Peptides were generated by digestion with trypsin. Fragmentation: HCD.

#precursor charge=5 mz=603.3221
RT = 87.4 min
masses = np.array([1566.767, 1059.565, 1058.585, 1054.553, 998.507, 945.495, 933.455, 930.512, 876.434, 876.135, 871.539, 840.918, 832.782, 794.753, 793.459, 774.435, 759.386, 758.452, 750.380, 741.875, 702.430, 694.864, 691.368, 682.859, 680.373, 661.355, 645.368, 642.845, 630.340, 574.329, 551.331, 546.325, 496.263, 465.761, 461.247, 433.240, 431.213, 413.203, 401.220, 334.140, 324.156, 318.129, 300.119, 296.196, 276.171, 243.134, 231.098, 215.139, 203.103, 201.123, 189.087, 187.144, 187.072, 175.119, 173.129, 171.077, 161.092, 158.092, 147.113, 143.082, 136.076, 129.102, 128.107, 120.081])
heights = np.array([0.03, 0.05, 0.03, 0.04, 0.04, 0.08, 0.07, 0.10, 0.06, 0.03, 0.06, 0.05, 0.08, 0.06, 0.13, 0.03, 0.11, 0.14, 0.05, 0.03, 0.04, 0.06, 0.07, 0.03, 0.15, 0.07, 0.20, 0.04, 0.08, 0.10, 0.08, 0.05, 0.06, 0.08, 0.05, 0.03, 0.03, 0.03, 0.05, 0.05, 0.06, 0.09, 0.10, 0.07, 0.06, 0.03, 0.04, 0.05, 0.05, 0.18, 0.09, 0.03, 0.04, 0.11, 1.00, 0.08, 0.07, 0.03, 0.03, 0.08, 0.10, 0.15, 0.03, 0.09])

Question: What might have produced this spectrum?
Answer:
#1 SLSTELFKLKNAYEESLEHLETFKR, 99%

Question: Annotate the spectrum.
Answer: y1 175.12, y4 551.33, y4^2+ 276.17, y5 680.37, y6 793.46, y7 930.51, y7^2+ 465.76, y8 1059.57, y10^2+ 630.34, y11^2+ 694.86, y12^2+ 759.39, y13^2+ 840.92, y14^2+ 876.43, y15^2+ 933.46, y19^3+ 794.75, b2 201.12, y1-NH3 158.09, y12-H2O^2+ 750.38, a2 173.13, int ST-CO 161.09, int ST-H2O 171.08, int ST 189.09, int TE-CO 203.10, int EL-CO 215.14, int TE 231.10, int EL 243.13, int STE-H2O 300.12, int STE 318.13, int LSTE 431.21, immonium F 120.08, immonium Y 136.08